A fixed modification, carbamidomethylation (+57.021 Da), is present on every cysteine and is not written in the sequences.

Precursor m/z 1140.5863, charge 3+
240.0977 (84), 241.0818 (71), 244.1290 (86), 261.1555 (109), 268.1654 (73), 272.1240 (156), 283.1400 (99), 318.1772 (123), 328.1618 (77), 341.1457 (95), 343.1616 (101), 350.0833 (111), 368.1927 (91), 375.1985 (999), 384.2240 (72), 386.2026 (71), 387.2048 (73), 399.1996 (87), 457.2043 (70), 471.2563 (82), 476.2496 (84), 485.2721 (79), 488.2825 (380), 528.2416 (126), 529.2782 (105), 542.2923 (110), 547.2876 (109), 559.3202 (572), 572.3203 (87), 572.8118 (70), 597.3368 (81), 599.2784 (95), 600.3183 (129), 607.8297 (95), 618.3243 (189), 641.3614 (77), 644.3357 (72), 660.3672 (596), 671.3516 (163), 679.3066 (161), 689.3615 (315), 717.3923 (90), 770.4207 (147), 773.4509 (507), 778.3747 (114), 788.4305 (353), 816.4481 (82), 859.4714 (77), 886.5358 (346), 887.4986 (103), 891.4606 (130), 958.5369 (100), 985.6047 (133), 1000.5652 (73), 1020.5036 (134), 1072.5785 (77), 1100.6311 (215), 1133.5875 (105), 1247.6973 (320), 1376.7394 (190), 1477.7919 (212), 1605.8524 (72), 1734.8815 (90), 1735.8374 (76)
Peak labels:
| m/z | ion |
|---|---|
| 261.1555 | y2 |
| 318.1772 | y3 |
| 375.1985 | y4 |
| 488.2825 | y5 |
| 559.3202 | y6 |
| 660.3672 | y7 |
| 773.4509 | y8 |
| 886.5358 | y9 |
| 985.6047 | y10 |
| 1100.6311 | y11 |
| 1247.6973 | y12 |
| 1376.7394 | y13 |
| 1477.7919 | y14 |
| 1605.8524 | y15 |
| 1734.8815 | y16 |
| 476.2496 | b5 |
| 547.2876 | b6 |
| 618.3243 | b7 |
| 689.3615 | b8 |
| 788.4305 | b9 |
| 887.4986 | b10 |
| 958.5369 | b11 |
| 1072.5785 | b13 |
| 244.1290 | y2-NH3 |
| 471.2563 | y5-NH3 |
| 542.2923 | y6-NH3 |
| 387.2048 | b4-H2O |
| 529.2782 | b6-H2O |
| 600.3183 | b7-H2O |
| 671.3516 | b8-H2O |
| 770.4207 | b9-H2O |
| 272.1240 | internal AAE |
| 343.1616 | internal AAAE |
Top candidate: FGVTAAAAVVAGGAAAEAAEEQTEFDVILTAIGGNK
Match confidence: 99%
Elemental formula: C150H239N39O52
Theoretical neutral mass: 3418.7256 Da
Precursor mass error: +3.3 ppm
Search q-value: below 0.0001
Protein's organism: Aliivibrio salmonicida
Residues the ladder does not order: F1-A5, A14-E20, N35-K36

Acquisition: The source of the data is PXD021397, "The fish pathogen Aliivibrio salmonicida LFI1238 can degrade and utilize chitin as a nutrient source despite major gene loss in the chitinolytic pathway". This one is from Aliivibrio salmonicida LFI1238. Sample details: strain: LFI1238; medium: minimal medium with 1% beta-chitin as sole carbon source; time: mid-exponential phase. Enzymatic digestion was performed using trypsin. Fragmentation by HCD; spectra measured on Q Exactive.